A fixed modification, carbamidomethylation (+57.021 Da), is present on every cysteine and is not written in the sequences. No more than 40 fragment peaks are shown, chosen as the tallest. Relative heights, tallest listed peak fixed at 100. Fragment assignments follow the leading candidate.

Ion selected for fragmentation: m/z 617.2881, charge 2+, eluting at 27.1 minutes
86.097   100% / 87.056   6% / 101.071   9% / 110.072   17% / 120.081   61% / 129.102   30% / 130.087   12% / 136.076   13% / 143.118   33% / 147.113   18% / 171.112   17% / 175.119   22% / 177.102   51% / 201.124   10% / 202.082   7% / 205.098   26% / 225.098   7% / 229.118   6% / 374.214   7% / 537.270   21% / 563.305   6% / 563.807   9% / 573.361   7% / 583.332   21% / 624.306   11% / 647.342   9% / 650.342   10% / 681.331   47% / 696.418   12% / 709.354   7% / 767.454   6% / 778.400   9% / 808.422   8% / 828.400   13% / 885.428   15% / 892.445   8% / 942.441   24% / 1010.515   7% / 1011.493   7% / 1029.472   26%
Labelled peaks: y1 +R (175.119), y3 +AQ (374.214), y4 +Y (537.270), y5 +S (624.306), y6 +G (681.331), y7 +F (828.400), y8 +G (885.428), y9 +G (942.441), y10 +S (1029.472), b2 +GF (205.098), a2 (177.102), int(SGG) (202.082), imm(Q) (101.071), imm(F) (120.081), imm(Y) (136.076)
Rank 1: GFSGGFGSYAQR
Confidence in the match: 99%
Modifications: none; Calculated monoisotopic mass: 1232.5574 Da; Error: +3.4 ppm; Explained intensity: 48%; Source protein: Nitrite/sulfite reductase ferredoxin domain protein (ANACAC_01736, B0MDU3); Protein positions: 41-52; Organism: Anaerostipes caccae; Precursor neutral mass: 1232.562 Da; Residues the ladder does not order: G1-F2, A10-Q11

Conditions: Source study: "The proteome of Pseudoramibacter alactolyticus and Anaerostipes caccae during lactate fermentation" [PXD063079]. Organisms in this study: Anaerostipes caccae and Pseudoramibacter alactolyticus. Sample conditions: material: cells; time: mid-exponential phase. Cleavage enzyme: trypsin. How were the spectra acquired? On Q Exactive, using HCD.